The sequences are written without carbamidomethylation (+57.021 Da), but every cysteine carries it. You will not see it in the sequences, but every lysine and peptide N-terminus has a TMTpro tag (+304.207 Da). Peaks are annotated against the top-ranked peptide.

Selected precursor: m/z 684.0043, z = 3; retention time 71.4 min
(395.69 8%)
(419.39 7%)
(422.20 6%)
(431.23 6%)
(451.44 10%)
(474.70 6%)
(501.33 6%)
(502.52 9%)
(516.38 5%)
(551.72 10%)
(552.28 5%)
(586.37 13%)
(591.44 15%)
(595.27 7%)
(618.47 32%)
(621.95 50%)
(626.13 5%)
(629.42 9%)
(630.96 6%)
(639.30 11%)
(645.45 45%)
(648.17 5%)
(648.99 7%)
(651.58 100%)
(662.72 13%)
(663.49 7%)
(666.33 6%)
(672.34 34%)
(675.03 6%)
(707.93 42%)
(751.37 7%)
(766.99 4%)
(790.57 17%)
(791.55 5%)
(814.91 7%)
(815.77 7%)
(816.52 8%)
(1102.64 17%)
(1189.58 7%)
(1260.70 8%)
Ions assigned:
- precursor-H3PO4+++, 651.58
- b10-H2O++, 621.95
- b12-H2O++, 707.93
- b11-H2O++ or y3-NH3, 672.34
- y2, 618.47
- y4, 790.57
- b8, 1102.64
- y3-H3PO4, 591.44
- y11-H3PO4++, 662.72
- b9-H2O++, 586.37
- y1, 451.44
- b8++, 551.72
- b3, 629.42
- y13++, 816.52
- b10, 1260.70
- b1, 419.39
- b13-H3PO4++, 751.37
- b9, 1189.58
- b10++, 630.96
- y7-H2O++, 501.33
- y5++, 431.23
- b2, 516.38
Best hit: NPLGDDDASATAS(ph)K (95%)
Molecular formula: C70[13C]14H139N18[15N]4O34P
Precursor error: -0.1 ppm
Cleavages seen: 8 of 13
Organism: Mus musculus
Neutral mass: 2048.991 Da

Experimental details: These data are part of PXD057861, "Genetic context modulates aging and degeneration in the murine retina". The biological material was derived from Mus musculus. Conditions of this sample: material: retina; mixed conditions: nine mouse strains at 4, 12 and 18 months, both sexes, plus pooled carrier channel. The sample was digested using trypsin. The instrument was Orbitrap Eclipse, and the fragmentation method was CID. Fragments were measured at unit resolution, so match them within 0.5 m/z.